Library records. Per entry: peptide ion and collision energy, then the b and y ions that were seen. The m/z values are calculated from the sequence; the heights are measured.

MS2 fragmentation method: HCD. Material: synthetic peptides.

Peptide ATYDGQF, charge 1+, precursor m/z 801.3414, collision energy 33
'166.086' '22' y_1+;
'173.092' '100' b_2+;
'294.145' '32' y_2+;
'351.166' '24' y_3+;
'451.182' '93' b_4+;
'508.204' '24' b_5+;
'629.257' '12' y_5+;
'636.262' '17' b_6+

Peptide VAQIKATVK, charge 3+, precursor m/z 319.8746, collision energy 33
'147.113' '100' y_1+;
'171.113' '12' b_2+;
'246.181' '30' y_2+;
'273.684' '4' y_5++;
'299.171' '8' b_3+;
'330.226' '4' y_6++;
'347.229' '38' y_3+;
'394.255' '4' y_7++;
'412.255' '6' b_4+;
'418.266' '67' y_4+;
'429.774' '13' y_8++;
'546.361' '62' y_5+;
'659.445' '53' y_6+;
'712.435' '2' b_7+;
'787.504' '2' y_7+

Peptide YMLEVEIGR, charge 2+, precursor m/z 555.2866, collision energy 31
'175.119' '3' y_1+;
'232.140' '4' y_2+;
'295.111' '34' b_2+;
'345.224' '10' y_3+;
'408.195' '4' b_3+;
'474.267' '17' y_4+;
'537.238' '3' b_4+;
'573.336' '39' y_5+;
'702.378' '46' y_6+;
'815.462' '100' y_7+;
'946.503' '14' y_8+

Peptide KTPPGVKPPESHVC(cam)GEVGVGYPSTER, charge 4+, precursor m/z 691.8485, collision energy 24
'230.150' '5' b_2+;
'295.151' '52' y_5++;
'376.682' '8' y_6++;
'405.193' '3' y_7++;
'483.238' '2' y_9++;
'492.241' '5' y_4+;
'532.772' '2' y_10++;
'567.619' '11' b_16+++;
'589.294' '100' y_5+;
'600.642' '12' b_17+++;
'619.649' '33' b_18+++;
'652.672' '16' b_19+++;
'671.679' '25' b_20+++;
'686.318' '6' y_19+++;
'708.440' '3' b_7+;
'726.033' '6' b_21+++;
'752.357' '12' y_6+;
'786.404' '3' b_15++;
'809.379' '48' y_7+;
'845.748' '9' y_24+++;
'850.925' '12' b_16++;
'879.431' '5' y_25+++;
'900.459' '11' b_17++;
'908.447' '5' y_8+;
'928.970' '42' b_18++;
'965.469' '12' y_9+;
'978.504' '12' b_19++;
'1007.015' '41' b_20++;
'1088.546' '12' b_21++

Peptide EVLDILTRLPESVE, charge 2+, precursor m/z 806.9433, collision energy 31
'148.060' '44' y_1+;
'229.118' '89' b_2+;
'247.129' '18' y_2+;
'334.161' '6' y_3+;
'342.202' '25' b_3+;
'457.229' '55' b_4+;
'470.777' '8' b_8++;
'560.256' '65' y_5+;
'570.313' '27' b_5+;
'673.340' '20' y_6+;
'829.441' '30' y_7+;
'930.489' '69' y_8+;
'940.546' '49' b_8+;
'1043.573' '100' y_9+;
'1053.630' '94' b_9+;
'1156.657' '29' y_10+;
'1271.684' '52' y_11+;
'1279.726' '22' b_11+;
'1366.758' '12' b_12+;
'1384.768' '34' y_12+

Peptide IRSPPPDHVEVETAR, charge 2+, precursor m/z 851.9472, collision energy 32
'175.119' '25' y_1+;
'270.192' '33' b_2+;
'347.204' '17' y_3+;
'357.224' '50' b_3+;
'564.793' '17' b_10++;
'575.315' '17' y_5+;
'625.312' '8' y_11++;
'673.839' '25' y_12++;
'763.410' '92' b_7+;
'803.426' '8' y_7+;
'940.485' '100' y_8+;
'1346.670' '50' y_12+;
'1433.702' '25' y_13+

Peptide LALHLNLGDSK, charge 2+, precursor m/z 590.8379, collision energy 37
'147.113' '33' y_1+;
'185.128' '42' b_2+;
'234.145' '100' y_2+;
'298.213' '3' b_3+;
'349.172' '12' y_3+;
'406.193' '27' y_4+;
'435.271' '36' b_4+;
'442.235' '59' y_8++;
'498.777' '9' y_9++;
'519.277' '23' y_5+;
'534.296' '9' y_10++;
'548.355' '16' b_5+;
'633.320' '52' y_6+;
'662.398' '16' b_6+;
'746.404' '61' y_7+;
'775.482' '5' b_7+;
'832.504' '2' b_8+;
'883.463' '30' y_8+;
'947.531' '9' b_9+;
'996.547' '7' y_9+;
'1067.584' '3' y_10+

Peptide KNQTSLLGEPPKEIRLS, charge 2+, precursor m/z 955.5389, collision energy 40
'243.145' '10' b_2+;
'371.204' '5' b_3+;
'375.235' '8' y_3+;
'470.285' '4' y_8++;
'472.251' '2' b_4+;
'488.319' '35' y_4+;
'559.283' '2' b_5+;
'617.362' '5' y_5+;
'672.367' '3' b_6+;
'676.401' '1' y_12++;
'745.457' '3' y_6+;
'768.425' '2' b_14++;
'785.452' '2' b_7+;
'842.509' '11' y_7+;
'939.562' '100' y_8+;
'1068.605' '4' y_9+;
'1125.626' '25' y_10+;
'1238.710' '15' y_11+;
'1351.794' '5' y_12+;
'1438.826' '3' y_13+;
'1539.874' '1' y_14+

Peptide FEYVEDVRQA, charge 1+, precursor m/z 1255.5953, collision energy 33
'218.114' '4' y_2+;
'277.118' '15' b_2+;
'374.215' '7' y_3+;
'440.182' '16' b_3+;
'473.283' '100' y_4+;
'539.250' '5' b_4+;
'588.310' '10' y_5+;
'668.293' '2' b_5+;
'717.353' '1' y_6+;
'783.320' '6' b_6+;
'816.421' '2' y_7+;
'882.388' '2' b_7+;
'979.484' '13' y_8+;
'1038.489' '10' b_8+;
'1166.548' '3' b_9+

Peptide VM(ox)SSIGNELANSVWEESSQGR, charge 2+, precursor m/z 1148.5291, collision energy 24
'175.119' '7' y_1+;
'232.140' '26' y_2+;
'247.111' '22' b_2+;
'334.143' '14' b_3+;
'360.199' '13' y_3+;
'421.175' '14' b_4+;
'447.231' '23' y_4+;
'534.259' '61' b_5+;
'591.281' '3' b_6+;
'663.306' '38' y_6+;
'705.324' '9' b_7+;
'792.348' '51' y_7+;
'834.366' '17' b_8+;
'938.445' '6' y_17++;
'947.450' '13' b_9+;
'978.428' '100' y_8+;
'981.961' '4' y_18++;
'1018.487' '12' b_10+;
'1025.477' '17' y_19++;
'1077.496' '19' y_9+;
'1098.995' '6' y_20++;
'1132.530' '13' b_11+;
'1164.528' '33' y_10+;
'1219.562' '6' b_12+;
'1278.571' '46' y_11+;
'1318.631' '10' b_13+;
'1349.608' '49' y_12+;
'1462.692' '26' y_13+;
'1504.710' '4' b_14+;
'1591.735' '10' y_14+;
'1633.753' '3' b_15+;
'1705.778' '7' y_15+;
'1762.799' '36' y_16+;
'1875.883' '6' y_17+;
'1962.915' '3' y_18+

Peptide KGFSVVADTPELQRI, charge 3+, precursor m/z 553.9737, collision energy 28
'265.176' '1' y_4++;
'288.203' '4' y_2+;
'309.684' '3' b_6++;
'333.192' '1' b_3+;
'345.203' '3' b_7++;
'378.224' '100' y_6++;
'402.716' '3' b_8++;
'416.262' '14' y_3+;
'420.224' '2' b_4+;
'428.748' '7' y_7++;
'453.240' '6' b_9++;
'519.293' '18' b_5+;
'529.346' '27' y_4+;
'618.361' '22' b_6+;
'658.388' '22' y_5+;
'689.398' '11' b_7+;
'755.441' '66' y_6+;
'764.910' '2' b_14++;
'804.425' '34' b_8+;
'856.489' '3' y_7+;
'905.473' '21' b_9+;
'971.516' '3' y_8+;
'1042.553' '2' y_9+;
'1131.568' '2' b_11+

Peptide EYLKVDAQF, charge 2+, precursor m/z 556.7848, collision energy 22
'166.086' '100' y_1+;
'293.113' '16' b_2+;
'294.145' '10' y_2+;
'365.182' '4' y_3+;
'406.197' '4' b_3+;
'410.732' '1' y_7++;
'474.245' '12' b_8++;
'480.209' '3' y_4+;
'492.263' '1' y_8++;
'534.292' '2' b_4+;
'579.277' '5' y_5+;
'633.361' '3' b_5+;
'707.372' '16' y_6+;
'748.388' '4' b_6+;
'819.425' '17' b_7+;
'820.456' '26' y_7+;
'947.483' '33' b_8+;
'983.520' '1' y_8+

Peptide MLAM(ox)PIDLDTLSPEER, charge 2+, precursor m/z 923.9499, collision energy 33
'175.119' '11' y_1+;
'245.132' '39' b_2+;
'304.162' '15' y_2+;
'316.169' '87' b_3+;
'433.204' '1' y_3+;
'463.204' '28' b_4+;
'530.257' '28' y_4+;
'560.257' '1' b_5+;
'617.289' '27' y_5+;
'673.341' '2' b_6+;
'692.851' '13' y_12++;
'730.373' '9' y_6+;
'766.369' '5' y_13++;
'788.368' '2' b_7+;
'831.421' '34' y_7+;
'946.448' '24' y_8+;
'1059.532' '23' y_9+;
'1174.559' '33' y_10+;
'1287.643' '8' y_11+;
'1384.695' '100' y_12+;
'1531.731' '1' y_13+;
'1602.768' '2' y_14+

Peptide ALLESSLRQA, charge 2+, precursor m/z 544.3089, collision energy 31
'185.128' '48' b_2+;
'218.114' '2' y_2+;
'298.213' '15' b_3+;
'374.215' '8' y_3+;
'427.255' '3' b_4+;
'452.248' '2' y_8++;
'487.299' '8' y_4+;
'574.331' '21' y_5+;
'661.363' '100' y_6+;
'790.405' '99' y_7+;
'870.504' '4' b_8+;
'903.489' '79' y_8+;
'1016.573' '2' y_9+